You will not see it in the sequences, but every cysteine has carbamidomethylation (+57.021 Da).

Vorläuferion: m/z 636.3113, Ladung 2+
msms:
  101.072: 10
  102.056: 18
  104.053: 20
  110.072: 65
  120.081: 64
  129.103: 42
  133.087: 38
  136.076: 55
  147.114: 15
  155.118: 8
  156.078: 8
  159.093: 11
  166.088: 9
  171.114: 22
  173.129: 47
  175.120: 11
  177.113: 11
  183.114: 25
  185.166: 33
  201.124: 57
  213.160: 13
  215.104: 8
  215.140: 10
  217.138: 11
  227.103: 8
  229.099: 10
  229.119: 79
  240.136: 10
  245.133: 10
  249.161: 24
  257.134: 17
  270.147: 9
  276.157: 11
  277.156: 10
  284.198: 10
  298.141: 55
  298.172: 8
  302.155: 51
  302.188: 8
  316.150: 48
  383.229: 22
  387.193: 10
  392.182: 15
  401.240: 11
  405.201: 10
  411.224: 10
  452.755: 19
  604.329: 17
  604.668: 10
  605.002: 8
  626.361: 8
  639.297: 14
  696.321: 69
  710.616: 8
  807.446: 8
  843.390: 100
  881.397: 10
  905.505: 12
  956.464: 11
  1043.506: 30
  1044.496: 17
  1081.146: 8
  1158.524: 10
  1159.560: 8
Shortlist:
1) LDSIFGSFEEK: 0.99
Modifications: none; Chemical formula: C58H86N12O20; Calculated monoisotopic mass: 1270.6081 Da; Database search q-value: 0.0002; Order not shown by the fragments: S7-F8
Labelled peaks: imm. E at 102.06, imm. F at 120.08, y1-H2O at 129.10, y1 at 147.11, a2 at 201.12, b2 at 229.12, y2 at 276.16, b3-H2O at 298.14, b3 at 316.15, y3-H2O at 387.19, y3 at 405.20, b4-H2O at 411.22, y5 at 639.30, y6 at 696.32, y7 at 843.39, y8 at 956.46, y9 at 1043.51, y10 at 1158.52

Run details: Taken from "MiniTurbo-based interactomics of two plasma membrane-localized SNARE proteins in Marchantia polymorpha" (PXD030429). The biological source of the sample is Marchantia polymorpha. The digestion used trypsin. Which instrument and fragmentation? Q Exactive and HCD.